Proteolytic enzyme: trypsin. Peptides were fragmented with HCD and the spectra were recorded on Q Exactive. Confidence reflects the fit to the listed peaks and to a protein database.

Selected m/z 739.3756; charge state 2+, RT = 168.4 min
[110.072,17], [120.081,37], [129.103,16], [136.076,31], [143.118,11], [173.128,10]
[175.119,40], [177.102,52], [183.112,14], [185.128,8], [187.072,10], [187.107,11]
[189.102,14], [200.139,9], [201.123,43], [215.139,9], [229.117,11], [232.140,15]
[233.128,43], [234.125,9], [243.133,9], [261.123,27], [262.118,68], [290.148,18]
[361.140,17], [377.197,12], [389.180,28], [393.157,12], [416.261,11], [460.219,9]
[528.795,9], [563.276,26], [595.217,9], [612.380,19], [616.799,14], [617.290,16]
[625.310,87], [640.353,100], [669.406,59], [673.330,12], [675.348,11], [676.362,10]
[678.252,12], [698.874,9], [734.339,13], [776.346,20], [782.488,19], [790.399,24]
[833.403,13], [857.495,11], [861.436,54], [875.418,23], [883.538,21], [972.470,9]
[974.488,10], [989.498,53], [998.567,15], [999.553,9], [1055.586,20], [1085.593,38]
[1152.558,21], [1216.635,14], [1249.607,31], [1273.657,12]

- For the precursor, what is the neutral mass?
  The expression (m/z − 1.00728) × 2 evaluates to 1476.737 Da.

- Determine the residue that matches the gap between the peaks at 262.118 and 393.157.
  Delta = 131.039; match: methionine (M) (residue mass 131.040).

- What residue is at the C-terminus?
  Residue: arginine (R).

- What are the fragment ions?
  y1 = 175.119 | y2 = 232.140 | y4 = 416.261 | y6 = 612.380 | y7 = 669.406 | y8 = 782.488 | y9 = 883.538 | y10 = 998.567 | y11 = 1085.593 | y12 = 1216.635 | y13 = 1273.657 | b2 = 262.118 | b3 = 393.157 | b5 = 595.217 | b6-H2O = 678.252 | a1 = 177.102 | a2 = 234.125 | Imm-F = 120.081

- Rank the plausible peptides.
  [+57.0215]-FGMSDTLGPVALGR
Match probability: 85%

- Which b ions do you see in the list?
  b2, b3 and b5.

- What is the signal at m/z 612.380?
  The peak at m/z 612.380 is the ion y6, which here means the last 6 residues (PVALGR), charge 1+.

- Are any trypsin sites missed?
  Zero.

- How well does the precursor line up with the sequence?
  That is an error of -1.9 ppm, since the calculated m/z is 739.3770.